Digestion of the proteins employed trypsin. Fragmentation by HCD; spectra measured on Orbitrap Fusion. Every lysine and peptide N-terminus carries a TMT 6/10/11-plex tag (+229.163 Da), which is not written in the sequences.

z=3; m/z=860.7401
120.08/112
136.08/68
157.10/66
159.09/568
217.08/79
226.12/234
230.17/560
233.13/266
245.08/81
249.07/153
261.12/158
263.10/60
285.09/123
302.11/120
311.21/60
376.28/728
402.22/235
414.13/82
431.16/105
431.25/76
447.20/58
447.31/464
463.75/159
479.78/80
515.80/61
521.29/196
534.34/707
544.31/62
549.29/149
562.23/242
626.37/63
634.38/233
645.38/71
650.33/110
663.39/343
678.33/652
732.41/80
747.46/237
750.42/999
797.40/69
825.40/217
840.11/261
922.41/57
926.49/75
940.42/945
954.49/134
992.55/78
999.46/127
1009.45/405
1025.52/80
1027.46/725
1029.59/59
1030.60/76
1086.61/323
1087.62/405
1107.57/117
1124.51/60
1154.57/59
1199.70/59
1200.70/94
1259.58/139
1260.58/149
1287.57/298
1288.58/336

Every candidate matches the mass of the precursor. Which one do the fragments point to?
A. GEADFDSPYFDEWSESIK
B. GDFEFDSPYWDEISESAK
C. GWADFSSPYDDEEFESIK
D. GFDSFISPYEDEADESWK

GDFEFDSPYWDEISESAK, listed as B. A count of matched b and y ions gives 2 for A, 15 for B, 2 for C and 2 for D.

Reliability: secure
Peak labels: 120.08 immonium F, 136.08 immonium Y, 159.09 immonium W, 217.08 internal SE, 230.17 tag ion, 233.13 internal PY-28, 245.08 internal DE, 261.12 internal PY, 263.10 internal DF, 302.11 internal WD, 376.28 y1, 402.22 b2, 431.16 internal WDE, 447.20 internal PYW, 447.31 y2, 521.29 a3, 534.34 y3, 549.29 b3, 562.23 internal PYWD, 645.38 y4-18, 650.33 a4, 663.39 y4, 678.33 b4, 732.41 y5-18, 750.42 y5, 797.40 a5, 825.40 b5, 922.41 b6-18, 940.42 b6, 992.55 y7, 999.46 a7, 1009.45 b7-18, 1027.46 b7, 1107.57 y8, 1124.51 b8, 1259.58 a9, 1260.58 a9 13C, 1287.57 b9, 1288.58 b9 13C